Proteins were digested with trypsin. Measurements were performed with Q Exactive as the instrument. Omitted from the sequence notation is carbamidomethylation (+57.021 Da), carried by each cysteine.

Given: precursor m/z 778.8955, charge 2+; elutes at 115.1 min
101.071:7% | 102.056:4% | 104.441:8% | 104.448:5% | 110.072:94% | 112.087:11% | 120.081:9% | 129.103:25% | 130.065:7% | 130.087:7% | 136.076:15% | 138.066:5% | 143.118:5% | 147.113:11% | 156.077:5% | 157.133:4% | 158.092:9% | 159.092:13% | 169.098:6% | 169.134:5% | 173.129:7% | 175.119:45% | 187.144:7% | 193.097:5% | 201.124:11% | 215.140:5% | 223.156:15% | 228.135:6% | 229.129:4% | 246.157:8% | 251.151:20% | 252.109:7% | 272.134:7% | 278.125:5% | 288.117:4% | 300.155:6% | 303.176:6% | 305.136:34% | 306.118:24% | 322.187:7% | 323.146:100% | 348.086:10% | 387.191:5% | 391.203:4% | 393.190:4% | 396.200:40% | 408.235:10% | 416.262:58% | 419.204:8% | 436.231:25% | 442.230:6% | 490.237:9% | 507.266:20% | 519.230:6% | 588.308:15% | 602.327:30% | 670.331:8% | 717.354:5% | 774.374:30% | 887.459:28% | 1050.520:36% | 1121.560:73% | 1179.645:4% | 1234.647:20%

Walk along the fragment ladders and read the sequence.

Given a precursor m/z of 778.8955 and a charge of 2+, the neutral mass equals 1555.776 Da.

From a start of water plus a proton (19.018), the y ions read from the C-terminal end:
y1 175.119: +156.101 = R
y2 246.157: +71.038 = A
y3 303.176: +57.019 = G
y4 416.262: +113.086 = L/I
y 602.327: +186.065 = maybe W, or A + D, or E + G; order not shown
y 717.354: +115.027 = D
y 774.374: +57.020 = G
y 887.459: +113.085 = L/I
y 1050.520: +163.061 = Y
y 1121.560: +71.040 = A
y 1234.647: +113.087 = L/I
MH+ exceeds the last y ion by 322.14, corresponding to a stretch of undetermined residues

b series from the N-terminal end, starting value H+ (1.007):
b 323.146: +322.139 = a stretch of undetermined residues
b 436.231: +113.085 = L/I
b 507.266: +71.035 = A
b 670.331: +163.065 = Y

So far the sequence reads [gap 322.139]LAYLGD[gap 186.065]LGAR, with masses in place of the unread parts. L stands for leucine or isoleucine, which have the same mass.

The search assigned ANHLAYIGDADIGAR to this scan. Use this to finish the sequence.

ANH accounts for the 322.139 gap (calc. 322.139).
AD accounts for the 186.065 gap (calc. 186.064).
The whole peptide comes to 1555.774 Da, against 1555.776 measured.

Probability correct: 99%
Peak annotations:
110.07 imm. H
112.09 imm. R-NH3
136.08 imm. Y
158.09 a(2)
175.12 y(1)
223.16 HL-CO internal
229.13 y(2)-NH3
246.16 y(2)
251.15 HL internal
252.11 NH internal
300.16 ADI internal
303.18 y(3)
305.14 b(3)-H2O
306.12 b(3)-NH3
322.19 HLA internal
323.15 b(3)
408.24 a(4)
416.26 y(4)
419.20 b(4)-NH3
436.23 b(4)
490.24 b(5)-NH3
507.27 b(5)
602.33 y(6)
670.33 b(6)
717.35 y(7)
774.37 y(8)
887.46 y(9)
1050.52 y(10)
1121.56 y(11)
1234.65 y(12)